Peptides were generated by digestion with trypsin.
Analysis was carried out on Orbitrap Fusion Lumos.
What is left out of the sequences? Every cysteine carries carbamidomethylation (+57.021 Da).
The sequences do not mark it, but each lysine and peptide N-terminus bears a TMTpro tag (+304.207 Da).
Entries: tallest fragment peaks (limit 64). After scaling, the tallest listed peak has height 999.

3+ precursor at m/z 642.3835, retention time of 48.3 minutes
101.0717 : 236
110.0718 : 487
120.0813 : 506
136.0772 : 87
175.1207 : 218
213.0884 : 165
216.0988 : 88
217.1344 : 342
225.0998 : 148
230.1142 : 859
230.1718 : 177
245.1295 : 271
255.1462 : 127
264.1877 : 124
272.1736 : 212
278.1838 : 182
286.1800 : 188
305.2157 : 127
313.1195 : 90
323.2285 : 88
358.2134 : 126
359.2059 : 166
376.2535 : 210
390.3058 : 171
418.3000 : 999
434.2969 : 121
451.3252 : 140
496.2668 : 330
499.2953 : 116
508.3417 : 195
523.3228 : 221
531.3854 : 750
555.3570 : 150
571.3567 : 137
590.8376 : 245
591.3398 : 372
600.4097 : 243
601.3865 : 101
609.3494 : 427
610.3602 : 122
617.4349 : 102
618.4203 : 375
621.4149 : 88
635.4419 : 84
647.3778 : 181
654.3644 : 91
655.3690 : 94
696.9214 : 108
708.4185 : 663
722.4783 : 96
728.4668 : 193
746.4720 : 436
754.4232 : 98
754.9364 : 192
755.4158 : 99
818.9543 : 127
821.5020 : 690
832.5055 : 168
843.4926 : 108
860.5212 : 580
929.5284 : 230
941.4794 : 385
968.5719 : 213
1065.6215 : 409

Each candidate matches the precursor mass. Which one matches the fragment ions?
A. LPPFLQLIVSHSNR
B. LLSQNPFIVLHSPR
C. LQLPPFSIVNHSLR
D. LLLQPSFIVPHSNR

Answer: B, LLSQNPFIVLHSPR. Ion types: b and y; matched: 3 for A, 16 for B, 3 for C and 4 for D.

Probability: 99%
Annotation: 418.3000 [b1] | 531.3854 [b2] | 821.5020 [y7] | 708.4185 [y6] | 860.5212 [b5] | 120.0813 [imm. F] | 110.0718 [imm. H] | 746.4720 [b4] | 609.3494 [y5] | 1065.6215 [y9] | 618.4203 [b3] | 591.3398 [y5-H2O] | 217.1344 [PF-CO internal] | 496.2668 [y4] | 245.1295 [PF internal] | 600.4097 [b3-H2O] | 101.0717 [imm. Q] | 175.1207 [y1] | 968.5719 [y8] | 272.1736 [y2] | 728.4668 [b4-H2O] | 390.3058 [a1] | 359.2059 [y3] | 225.0998 [HS internal] | 255.1462 [y2-NH3] | 305.2157 [cleaved tag] | 358.2134 [PFI internal] | 843.4926 [b5-NH3] | 754.4232 [y13++] | 654.3644 [y11++] | 216.0988 [SQ internal]